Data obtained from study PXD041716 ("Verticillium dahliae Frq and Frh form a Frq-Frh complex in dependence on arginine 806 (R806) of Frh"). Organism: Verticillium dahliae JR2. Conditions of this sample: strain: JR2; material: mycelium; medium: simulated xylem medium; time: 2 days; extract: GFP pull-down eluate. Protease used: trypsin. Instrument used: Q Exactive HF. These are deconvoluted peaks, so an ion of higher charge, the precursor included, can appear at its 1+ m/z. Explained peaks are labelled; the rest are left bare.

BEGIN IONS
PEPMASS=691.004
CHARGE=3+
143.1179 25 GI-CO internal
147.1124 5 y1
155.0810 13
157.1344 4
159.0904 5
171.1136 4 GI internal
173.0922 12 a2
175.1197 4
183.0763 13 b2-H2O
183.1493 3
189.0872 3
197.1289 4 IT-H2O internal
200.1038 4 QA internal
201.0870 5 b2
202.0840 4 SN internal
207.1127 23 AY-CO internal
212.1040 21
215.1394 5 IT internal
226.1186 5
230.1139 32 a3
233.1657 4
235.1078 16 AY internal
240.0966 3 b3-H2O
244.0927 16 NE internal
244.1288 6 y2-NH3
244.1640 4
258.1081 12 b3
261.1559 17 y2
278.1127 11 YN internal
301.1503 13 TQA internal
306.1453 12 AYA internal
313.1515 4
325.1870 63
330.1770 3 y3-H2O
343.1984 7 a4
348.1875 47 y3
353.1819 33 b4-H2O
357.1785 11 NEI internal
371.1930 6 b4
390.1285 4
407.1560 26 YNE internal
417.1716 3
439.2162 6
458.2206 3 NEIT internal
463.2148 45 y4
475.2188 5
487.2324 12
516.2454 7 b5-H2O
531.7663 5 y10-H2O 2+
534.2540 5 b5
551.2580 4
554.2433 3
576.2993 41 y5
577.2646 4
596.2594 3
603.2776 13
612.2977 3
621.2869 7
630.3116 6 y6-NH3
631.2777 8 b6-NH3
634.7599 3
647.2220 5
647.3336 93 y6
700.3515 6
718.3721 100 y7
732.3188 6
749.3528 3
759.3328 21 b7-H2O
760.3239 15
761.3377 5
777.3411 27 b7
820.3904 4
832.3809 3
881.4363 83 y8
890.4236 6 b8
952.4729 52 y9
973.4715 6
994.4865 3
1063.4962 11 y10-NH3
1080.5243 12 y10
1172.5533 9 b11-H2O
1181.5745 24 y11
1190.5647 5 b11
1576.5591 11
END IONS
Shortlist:
* EAGIYNEITQAYAALDSNK	99%
Calculated monoisotopic mass: 2069.9906 Da | Explained intensity: 78% | Bonds covered: 16 of 18 | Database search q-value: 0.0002 | Protein match: GMP synthase [glutamine-hydrolyzing] (BJF96_g199, A0A2J8D3U7) | Protein positions: 455-473 | Observed mass: 2069.990 Da | Order not fixed by the main ion series: E1-A2, N6-E7